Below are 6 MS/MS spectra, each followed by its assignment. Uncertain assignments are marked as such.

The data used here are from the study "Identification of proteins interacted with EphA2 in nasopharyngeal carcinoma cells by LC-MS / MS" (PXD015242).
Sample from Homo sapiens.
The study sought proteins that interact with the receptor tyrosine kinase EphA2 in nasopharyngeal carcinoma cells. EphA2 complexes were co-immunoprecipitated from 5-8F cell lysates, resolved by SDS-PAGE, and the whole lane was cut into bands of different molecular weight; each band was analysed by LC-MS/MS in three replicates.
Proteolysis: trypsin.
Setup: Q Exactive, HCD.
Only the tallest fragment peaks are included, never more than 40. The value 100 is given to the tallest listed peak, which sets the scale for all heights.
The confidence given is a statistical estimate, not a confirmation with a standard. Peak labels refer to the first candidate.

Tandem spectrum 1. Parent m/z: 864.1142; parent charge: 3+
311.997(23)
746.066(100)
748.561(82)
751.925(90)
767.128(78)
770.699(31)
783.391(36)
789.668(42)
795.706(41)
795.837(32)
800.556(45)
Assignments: no ion series assigned
Matches: unknown

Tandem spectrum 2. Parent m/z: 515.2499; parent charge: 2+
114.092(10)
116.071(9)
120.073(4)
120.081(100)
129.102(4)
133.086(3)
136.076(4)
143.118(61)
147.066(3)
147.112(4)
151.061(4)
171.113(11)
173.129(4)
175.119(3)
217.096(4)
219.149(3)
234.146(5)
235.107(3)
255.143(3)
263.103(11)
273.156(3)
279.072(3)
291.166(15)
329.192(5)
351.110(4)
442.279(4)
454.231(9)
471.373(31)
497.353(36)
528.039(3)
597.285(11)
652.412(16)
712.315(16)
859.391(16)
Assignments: 120.081 imm(F); 129.102 y_1-H2O; 136.076 imm(Y); 143.118 a_2; 147.112 y_1; 171.113 b_2; 234.146 y_2; 235.107 internal FD-CO; 263.103 internal FD; 273.156 y_3-H2O; 291.166 y_3; 454.231 y_4; 597.285 y_5; 712.315 y_6; 859.391 y_7
Matches:
- GLFDE[Methyl]YGSK [90%]
Intensity explained: 64%
Cleavages seen: 7 of 8

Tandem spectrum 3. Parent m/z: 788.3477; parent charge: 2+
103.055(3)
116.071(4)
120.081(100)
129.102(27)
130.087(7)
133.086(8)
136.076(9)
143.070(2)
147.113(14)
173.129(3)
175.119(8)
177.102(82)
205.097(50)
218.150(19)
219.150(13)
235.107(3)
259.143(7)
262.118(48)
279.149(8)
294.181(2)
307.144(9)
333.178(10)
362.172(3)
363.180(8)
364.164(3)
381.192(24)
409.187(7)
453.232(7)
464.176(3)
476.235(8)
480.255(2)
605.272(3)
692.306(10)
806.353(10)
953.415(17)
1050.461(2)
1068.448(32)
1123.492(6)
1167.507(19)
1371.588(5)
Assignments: 120.081 imm(F); 129.102 y_1-H2O; 130.087 y_1-NH3; 147.113 y_1; 177.102 a_2; 205.097 b_2; 218.150 y_2; 262.118 b_3; 333.178 y_3; 362.172 internal FVD; 381.192 a_4; 409.187 b_4; 464.176 internal DFNS; 476.235 y_4; 605.272 y_5; 692.306 y_6; 806.353 y_7; 953.415 y_8; 1068.448 y_9; 1167.507 y_10
Matches:
- GFGFVDFNSEE[Methyl]DAK [85%]
Intensity explained: 81%
Cleavages seen: 12 of 13

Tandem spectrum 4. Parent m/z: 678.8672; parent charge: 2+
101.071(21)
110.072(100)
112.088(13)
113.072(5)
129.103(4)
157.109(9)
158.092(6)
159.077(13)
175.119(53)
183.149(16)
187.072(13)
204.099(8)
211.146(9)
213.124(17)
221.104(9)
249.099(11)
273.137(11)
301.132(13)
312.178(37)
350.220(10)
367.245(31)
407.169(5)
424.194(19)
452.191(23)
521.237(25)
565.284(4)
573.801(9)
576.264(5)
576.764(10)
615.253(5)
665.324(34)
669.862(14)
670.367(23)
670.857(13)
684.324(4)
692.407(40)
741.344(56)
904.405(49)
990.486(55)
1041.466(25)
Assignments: 101.071 imm(Q); 112.088 imm(R-NH3); 157.109 y_1-H2O; 158.092 y_1-NH3; 175.119 y_1; 183.149 a_2; 211.146 b_2; 350.220 b_3-NH3; 367.245 b_3; 565.284 y_10-NH3++; 573.801 y_10++; 665.324 y_6; 669.862 prec-H2O++; 692.407 b_6; 990.486 y_9
Matches:
- PLRPLDTSQSSR [80%]

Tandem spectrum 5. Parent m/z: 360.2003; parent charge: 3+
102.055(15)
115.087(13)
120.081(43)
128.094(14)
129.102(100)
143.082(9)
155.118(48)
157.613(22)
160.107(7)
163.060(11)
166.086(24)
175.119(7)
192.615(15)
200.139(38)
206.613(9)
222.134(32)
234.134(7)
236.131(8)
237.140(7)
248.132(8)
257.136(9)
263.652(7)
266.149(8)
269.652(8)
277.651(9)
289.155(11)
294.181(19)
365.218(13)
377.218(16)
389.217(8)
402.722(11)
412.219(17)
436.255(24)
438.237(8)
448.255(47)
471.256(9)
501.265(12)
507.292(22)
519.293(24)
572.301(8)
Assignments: no ion series assigned
Matches: unknown

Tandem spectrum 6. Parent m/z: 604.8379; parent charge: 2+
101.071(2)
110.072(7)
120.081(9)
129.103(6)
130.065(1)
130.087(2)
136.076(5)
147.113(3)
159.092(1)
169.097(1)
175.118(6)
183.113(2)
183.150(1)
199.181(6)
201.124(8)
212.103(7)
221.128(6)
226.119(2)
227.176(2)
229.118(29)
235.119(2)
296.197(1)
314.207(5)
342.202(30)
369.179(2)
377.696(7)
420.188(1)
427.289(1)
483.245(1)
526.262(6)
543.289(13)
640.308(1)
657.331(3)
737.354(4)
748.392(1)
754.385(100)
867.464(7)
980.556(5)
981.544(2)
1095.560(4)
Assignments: 101.071 imm(Q); 175.118 y_1; 199.181 internal II-CO; 201.124 a_2; 212.103 internal PN; 226.119 internal PQ; 227.176 internal II; 229.118 b_2; 314.207 a_3; 342.202 b_3; 369.179 y_6-NH3++; 377.696 y_6++; 526.262 y_4-NH3; 543.289 y_4; 640.308 y_5-NH3; 657.331 y_5; 737.354 y_6-NH3; 754.385 y_6; 867.464 y_7; 980.556 y_8
Matches:
- IDIIPNPQE[Methyl]R [85%]
Intensity explained: 81%
Cleavages seen: 6 of 9